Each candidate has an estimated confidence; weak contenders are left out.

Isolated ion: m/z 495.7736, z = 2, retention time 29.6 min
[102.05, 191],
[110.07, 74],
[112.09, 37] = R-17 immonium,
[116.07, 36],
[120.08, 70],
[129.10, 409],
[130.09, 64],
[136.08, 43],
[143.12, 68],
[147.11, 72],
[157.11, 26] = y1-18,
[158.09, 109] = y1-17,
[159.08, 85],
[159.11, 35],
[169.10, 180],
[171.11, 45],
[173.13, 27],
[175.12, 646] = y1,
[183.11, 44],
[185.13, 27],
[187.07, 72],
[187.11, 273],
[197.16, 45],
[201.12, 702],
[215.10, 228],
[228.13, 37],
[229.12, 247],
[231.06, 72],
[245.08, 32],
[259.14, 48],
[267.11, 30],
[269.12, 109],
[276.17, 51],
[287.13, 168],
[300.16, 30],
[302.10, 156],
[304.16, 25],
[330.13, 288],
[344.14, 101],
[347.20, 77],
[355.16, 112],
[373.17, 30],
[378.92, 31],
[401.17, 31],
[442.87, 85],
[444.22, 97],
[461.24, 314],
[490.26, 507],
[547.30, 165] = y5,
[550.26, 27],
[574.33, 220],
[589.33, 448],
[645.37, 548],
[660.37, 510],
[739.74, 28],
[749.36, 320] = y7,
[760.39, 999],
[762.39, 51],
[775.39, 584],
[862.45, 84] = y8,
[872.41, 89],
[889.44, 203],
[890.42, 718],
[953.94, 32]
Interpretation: KISDGMAIR
Probability correct: 0.90
PTMs: none
Monoisotopic mass: 989.5328 Da
Precursor mass error: -0.2 ppm
Explained intensity: 12%
Measured neutral mass: 989.533 Da
Another precursor seems to contribute: VEDALNATR [z=2] - b2 229.12, y2 276.17, b3 344.14, y3 347.20, y4 461.24, y5 574.33, y6 645.37, y7 760.39, y8 889.44

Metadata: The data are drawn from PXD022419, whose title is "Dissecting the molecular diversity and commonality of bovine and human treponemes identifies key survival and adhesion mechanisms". Sample details: material: cell pellet. Enzyme: trypsin. Mass spectrometer: Q Exactive.